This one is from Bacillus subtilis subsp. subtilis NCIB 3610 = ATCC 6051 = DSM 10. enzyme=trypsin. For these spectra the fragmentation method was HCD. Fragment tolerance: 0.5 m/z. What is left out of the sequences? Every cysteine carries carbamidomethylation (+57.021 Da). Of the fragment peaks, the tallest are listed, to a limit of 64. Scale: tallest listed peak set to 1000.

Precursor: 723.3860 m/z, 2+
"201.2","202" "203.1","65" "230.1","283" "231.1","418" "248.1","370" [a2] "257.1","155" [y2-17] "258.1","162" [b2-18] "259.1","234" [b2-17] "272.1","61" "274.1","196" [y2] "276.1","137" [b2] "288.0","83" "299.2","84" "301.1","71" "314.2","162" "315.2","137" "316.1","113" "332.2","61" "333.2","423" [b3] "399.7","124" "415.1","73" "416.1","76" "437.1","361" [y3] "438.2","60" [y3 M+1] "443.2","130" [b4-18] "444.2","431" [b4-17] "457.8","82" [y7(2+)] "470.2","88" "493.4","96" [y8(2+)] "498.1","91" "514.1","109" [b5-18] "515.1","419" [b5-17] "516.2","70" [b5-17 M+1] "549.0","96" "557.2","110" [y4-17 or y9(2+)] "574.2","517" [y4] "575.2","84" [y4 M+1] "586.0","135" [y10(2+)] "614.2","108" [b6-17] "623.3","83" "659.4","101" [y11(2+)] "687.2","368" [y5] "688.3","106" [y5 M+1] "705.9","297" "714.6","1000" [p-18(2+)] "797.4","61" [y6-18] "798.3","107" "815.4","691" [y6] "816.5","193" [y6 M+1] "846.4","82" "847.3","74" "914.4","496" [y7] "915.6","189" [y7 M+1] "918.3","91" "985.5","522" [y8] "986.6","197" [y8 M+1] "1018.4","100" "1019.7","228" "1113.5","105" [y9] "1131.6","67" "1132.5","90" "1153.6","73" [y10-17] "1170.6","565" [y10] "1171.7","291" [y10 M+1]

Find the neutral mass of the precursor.
1444.757 Da. Working: subtract the proton mass 1.00728 from the m/z, then multiply by 2.

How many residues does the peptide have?
Number of residues: 12.

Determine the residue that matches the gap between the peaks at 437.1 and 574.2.
Difference 137.1, in line with histidine (H) (residue mass 137.1).

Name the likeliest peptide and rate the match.
QFGQAVQLHYVR (0.99)

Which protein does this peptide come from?
Uncharacterized protein YwjB (ywjB, P45862), residues 162 to 173.

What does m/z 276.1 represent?
That's b2 at m/z 276.1, in other words the first 2 residues (QF), charge 1+.

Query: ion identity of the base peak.
m/z 714.6 corresponds to p-18(2+), i.e. the whole peptide after loss of water.

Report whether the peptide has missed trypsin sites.
No site was missed.